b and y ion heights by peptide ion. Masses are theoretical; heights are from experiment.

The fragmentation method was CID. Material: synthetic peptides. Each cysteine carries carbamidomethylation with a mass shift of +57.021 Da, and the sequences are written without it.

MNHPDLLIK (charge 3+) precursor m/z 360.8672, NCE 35
130.602[2.0] = y2^2
147.113[3.0] = y1
260.197[3.0] = y2
298.118[1.0] = b5^2
349.726[51.0] = y6^2
373.281[3.0] = y3
383.150[9.0] = b3
411.202[1.0] = b7^2
418.255[6.0] = y7^2
475.277[100.0] = y8^2
486.365[3.0] = y4
698.445[6.0] = y6
821.397[2.0] = b7

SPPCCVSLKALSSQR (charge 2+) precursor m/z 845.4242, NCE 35
282.145[1.8] = b3
390.210[9.1] = y3
395.233[3.6] = y7^2
442.175[7.3] = b4
477.242[30.9] = y4
495.291[5.5] = y9^2
515.246[5.5] = b9^2
544.825[5.5] = y10^2
550.765[1.8] = b10^2
590.326[23.6] = y5
602.206[9.1] = b5
624.840[3.6] = y11^2
661.363[63.6] = y6
694.339[3.6] = b13^2
701.275[21.8] = b6
704.855[7.3] = y12^2
753.382[100.0] = y13^2
758.368[3.6] = b14^2
788.307[21.8] = b7
789.458[40.0] = y7
801.908[81.8] = y14^2
901.391[20.0] = b8
902.542[23.6] = y8
989.574[67.3] = y9
1029.486[10.9] = b9
1088.642[23.6] = y10
1100.523[16.4] = b10
1213.607[21.8] = b11
1248.673[18.2] = y11
1300.639[10.9] = b12
1408.703[27.3] = y12
1505.756[52.7] = y13
1515.729[3.6] = b14

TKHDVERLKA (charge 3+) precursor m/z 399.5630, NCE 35
230.150[17.0] = b2
241.622[1.0] = b4^2
244.171[1.0] = y4^2
291.156[2.0] = b5^2
355.677[19.0] = b6^2
358.227[27.0] = y6^2
367.209[2.0] = b3
415.740[6.0] = y7^2
482.236[11.0] = b4
484.270[100.0] = y8^2
487.335[1.0] = y4
490.270[1.0] = b8^2
548.317[2.0] = y9^2
554.317[9.0] = b9^2
616.378[3.0] = y5
715.446[2.0] = y6
830.473[2.0] = y7

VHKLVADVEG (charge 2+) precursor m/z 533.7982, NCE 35
205.082[6.0] = y2
237.135[16.0] = b2
304.150[7.0] = y3
365.230[1.0] = b3
382.227[6.0] = b7^2
419.177[3.0] = y4
431.761[27.0] = b8^2
478.314[8.0] = b4
484.264[19.0] = y9^2
490.214[14.0] = y5
496.282[100.0] = b9^2
577.382[27.0] = b5
589.283[3.0] = y6
648.419[16.0] = b6
702.367[4.0] = y7
763.446[15.0] = b7
830.462[27.0] = y8
862.515[27.0] = b8

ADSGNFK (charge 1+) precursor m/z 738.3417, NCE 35
294.181[4.0] = y2
408.224[2.0] = y3
445.168[3.0] = b5
465.246[2.0] = y4
552.278[100.0] = y5
592.236[9.0] = b6

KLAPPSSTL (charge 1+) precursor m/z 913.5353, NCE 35
504.266[5.0] = y5
594.361[2.0] = b6
601.319[100.0] = y6
672.356[16.0] = y7
681.393[5.0] = b7
782.441[7.0] = b8
785.440[2.0] = y8